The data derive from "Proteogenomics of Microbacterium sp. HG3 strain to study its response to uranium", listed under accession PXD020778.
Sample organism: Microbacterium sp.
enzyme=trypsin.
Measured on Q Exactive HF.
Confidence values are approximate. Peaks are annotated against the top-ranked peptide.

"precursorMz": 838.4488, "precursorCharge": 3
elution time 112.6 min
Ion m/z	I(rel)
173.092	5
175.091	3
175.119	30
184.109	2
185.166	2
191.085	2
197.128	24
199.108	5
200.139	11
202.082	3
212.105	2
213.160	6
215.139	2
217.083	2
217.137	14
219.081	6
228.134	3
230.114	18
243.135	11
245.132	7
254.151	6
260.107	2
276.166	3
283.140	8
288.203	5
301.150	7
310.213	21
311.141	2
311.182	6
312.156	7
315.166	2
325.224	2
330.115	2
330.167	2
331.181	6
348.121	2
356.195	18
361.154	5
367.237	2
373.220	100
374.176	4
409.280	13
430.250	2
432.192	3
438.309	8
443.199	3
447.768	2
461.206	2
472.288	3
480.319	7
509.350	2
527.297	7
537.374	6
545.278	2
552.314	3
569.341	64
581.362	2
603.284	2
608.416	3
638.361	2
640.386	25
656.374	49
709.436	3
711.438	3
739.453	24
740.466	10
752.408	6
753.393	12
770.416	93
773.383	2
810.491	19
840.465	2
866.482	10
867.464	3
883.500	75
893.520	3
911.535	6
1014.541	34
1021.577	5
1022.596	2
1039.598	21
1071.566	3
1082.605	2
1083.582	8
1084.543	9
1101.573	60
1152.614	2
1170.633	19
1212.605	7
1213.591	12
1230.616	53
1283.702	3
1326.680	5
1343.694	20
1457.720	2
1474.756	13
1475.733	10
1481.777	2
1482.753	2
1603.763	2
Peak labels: 173.092 [int(AT)], 175.091 [a2+], 175.119 [y1+], 185.166 [int(VI-CO)], 191.085 [int(SM-CO)], 197.128 [int(PV)], 199.108 [int(PT)], 200.139 [int(AK)], 202.082 [int(NS)], 212.105 [int(TQ-H2O)], 213.160 [int(VI)], 215.139 [int(LE-CO)], 217.083 [int(ES)], 217.137 [int(ML-CO)], 219.081 [int(SM)], 228.134 [y4-NH3++], 230.114 [int(TQ)], 243.135 [int(LE)], 245.132 [int(ML)], 260.107 [int(QM)], 276.166 [y2+], 283.140 [int(ATQ-H2O)], 301.150 [int(ATQ)], 310.213 [int(PVI)], 312.156 [int(LES-H2O)], 315.166 [int(INS)], 325.224 [int(KPV)], 330.115 [int(ESM-H2O)], 330.167 [int(LES)], 331.181 [b3+], 348.121 [int(ESM)], 356.195 [y3-NH3+], 361.154 [int(TQM)], 373.220 [y3+], 374.176 [int(MLE)], 409.280 [int(PVIV)], 432.192 [int(ATQM)], 438.309 [int(KPVI)], 461.206 [int(MLES)], 472.288 [y4+], 480.319 [int(PVIVA)], 527.297 [b5+], 552.314 [y5-NH3+], 569.341 [y5+], 581.362 [int(PVIVAT)], 638.361 [y6-H2O+], 640.386 [b6+], 656.374 [y6+], 739.453 [b7+], 752.408 [y7-H2O+], 753.393 [y7-NH3+], 770.416 [y7+], 810.491 [b8+], 883.500 [y8+], 893.520 [b9-H2O+], 911.535 [b9+], 1014.541 [y9+], 1021.577 [b10-H2O+], 1039.598 [b10+], 1084.543 [y10-NH3+], 1101.573 [y10+], 1170.633 [b11+], 1212.605 [y11-H2O+], 1213.591 [y11-NH3+], 1230.616 [y11+], 1326.680 [y12-NH3+], 1343.694 [y12+], 1457.720 [y13-NH3+], 1481.777 [b14-H2O+]
Potential peptides:
  MAKPVIVATQMLESMINSPVPTR [99%]
Modifications: none
Elemental formula: C109H189N29O32S3
Monoisotopic mass: 2512.3216 Da
Precursor error: +1.2 ppm
Backbone bonds with an ion: 19 of 22
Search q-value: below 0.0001
Order not fixed by the main ion series: M1-K3, P4-V5